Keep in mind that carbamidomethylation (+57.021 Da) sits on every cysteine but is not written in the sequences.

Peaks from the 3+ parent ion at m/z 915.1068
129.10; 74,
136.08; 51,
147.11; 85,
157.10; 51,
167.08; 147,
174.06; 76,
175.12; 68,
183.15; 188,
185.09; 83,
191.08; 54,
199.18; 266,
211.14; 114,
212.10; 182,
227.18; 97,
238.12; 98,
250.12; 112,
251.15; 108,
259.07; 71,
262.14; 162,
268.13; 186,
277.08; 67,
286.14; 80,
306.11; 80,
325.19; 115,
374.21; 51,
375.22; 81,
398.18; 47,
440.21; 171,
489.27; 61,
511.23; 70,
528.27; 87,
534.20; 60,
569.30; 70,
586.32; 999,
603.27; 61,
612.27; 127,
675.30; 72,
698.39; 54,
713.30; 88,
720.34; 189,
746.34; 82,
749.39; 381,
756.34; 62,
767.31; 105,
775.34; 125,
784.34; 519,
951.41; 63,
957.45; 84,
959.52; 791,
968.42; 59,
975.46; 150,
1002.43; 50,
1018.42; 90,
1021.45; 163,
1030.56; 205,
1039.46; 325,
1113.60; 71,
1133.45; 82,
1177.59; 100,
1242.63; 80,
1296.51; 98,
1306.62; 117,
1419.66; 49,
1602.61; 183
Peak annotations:
ion	m/z
y1	147.11
y2	262.14
y3	375.22
y4	489.27
y5	586.32
y6	749.39
y8	959.52
y9	1030.56
y10	1177.59
y11	1306.62
b2	251.15
b3	398.18
b6	713.30
b7	784.34
b9	968.42
b10	1039.46
b12(2+)	612.27
y1-H2O	129.10
y5-NH3	569.30
y10-CH4SO	1113.60
y11-CH4SO	1242.63
b7-CH4SO	720.34
b7-NH3	767.31
b9-NH3	951.41
b10-CH4SO	975.46
b10-H2O	1021.45
b10-H2O(2+)	511.23
b12-H2O(2+)	603.27
b14-H2O	1419.66
a7	756.34
PS-CO internal	157.10
PS-H2O internal	167.08
PI-CO internal	183.15
PS internal	185.09
PI internal	211.14
PN internal	212.10
EM(ox)-H2O internal	259.07
PST-H2O internal	268.13
EM(ox) internal	277.08
PST internal	286.14
PNI internal	325.19
PIY internal	374.21
PNID internal	440.21
PSTLE internal	528.27
PSTLEM(ox) internal	675.30
PIYPNI internal	698.39
Y immonium	136.08
Best hit: LHM(ox)NSNAPSAPSTLEM(ox)APIYPNIDK (0.99)
Molecular formula: C118H187N31O40S2
Precursor mass error: -0.3 ppm
Intensity explained: 81%
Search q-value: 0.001
Measured neutral mass: 2742.299 Da
Residues the ladder does not order: L1-H2, N4-N6, P8-S9, P11-S12, T13-L14, P18-I19

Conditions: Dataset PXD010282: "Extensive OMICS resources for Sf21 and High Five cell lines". The study's record names Spodoptera frugiperda and Trichoplusia ni. Conditions of this sample: strain: Sf21; material: cells; extract: tryptic peptides, high pH reversed-phase prefractionated; method: MaxQuant Andromeda peak list, HCD FTMS. The peptides result from digestion with trypsin. Peaks come from MaxQuant's processed lists, in which most multiply charged fragments are given as 1+.